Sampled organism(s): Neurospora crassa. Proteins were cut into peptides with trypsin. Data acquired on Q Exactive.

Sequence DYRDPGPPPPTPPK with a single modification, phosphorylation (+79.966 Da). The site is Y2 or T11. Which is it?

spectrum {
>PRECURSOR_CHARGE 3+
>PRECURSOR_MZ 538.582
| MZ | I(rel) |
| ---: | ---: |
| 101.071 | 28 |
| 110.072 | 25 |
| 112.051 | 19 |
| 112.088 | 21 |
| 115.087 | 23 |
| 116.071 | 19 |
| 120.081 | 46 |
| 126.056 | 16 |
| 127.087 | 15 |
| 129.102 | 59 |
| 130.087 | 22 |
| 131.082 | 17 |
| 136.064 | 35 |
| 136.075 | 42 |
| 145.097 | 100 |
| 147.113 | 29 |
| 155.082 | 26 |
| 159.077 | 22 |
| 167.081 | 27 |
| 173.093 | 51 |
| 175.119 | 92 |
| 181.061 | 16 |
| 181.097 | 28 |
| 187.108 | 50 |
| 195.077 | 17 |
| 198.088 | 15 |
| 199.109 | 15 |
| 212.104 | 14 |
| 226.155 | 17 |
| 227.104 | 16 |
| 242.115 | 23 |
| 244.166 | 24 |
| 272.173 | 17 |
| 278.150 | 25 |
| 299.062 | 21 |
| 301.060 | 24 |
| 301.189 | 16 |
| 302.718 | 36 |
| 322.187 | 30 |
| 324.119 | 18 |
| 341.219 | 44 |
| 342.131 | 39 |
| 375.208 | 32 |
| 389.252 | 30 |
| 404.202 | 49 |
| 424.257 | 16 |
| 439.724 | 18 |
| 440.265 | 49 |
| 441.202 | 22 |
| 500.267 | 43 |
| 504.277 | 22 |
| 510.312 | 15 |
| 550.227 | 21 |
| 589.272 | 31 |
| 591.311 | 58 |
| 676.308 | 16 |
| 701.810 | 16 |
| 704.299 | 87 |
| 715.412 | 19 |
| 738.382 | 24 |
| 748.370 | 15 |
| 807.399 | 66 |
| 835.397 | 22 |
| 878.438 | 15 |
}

The modified site is T11, giving DYRDPGPPPPT(ph)PPK. The site that agrees with b4 at 550.227 and b6 at 704.299 is T11 and not Y2.

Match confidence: confident
Fragment ions:
m/z 147.113: y1
m/z 244.166: y2
m/z 341.219: y3
m/z 550.227: b4
m/z 704.299: b6
m/z 129.102: y1-18
m/z 130.087: y1-17
m/z 226.155: y2-18
m/z 424.257: y4-98
m/z 715.412: y7-98
m/z 676.308: a6
m/z 112.088: R-17 immonium
m/z 136.075: Y immonium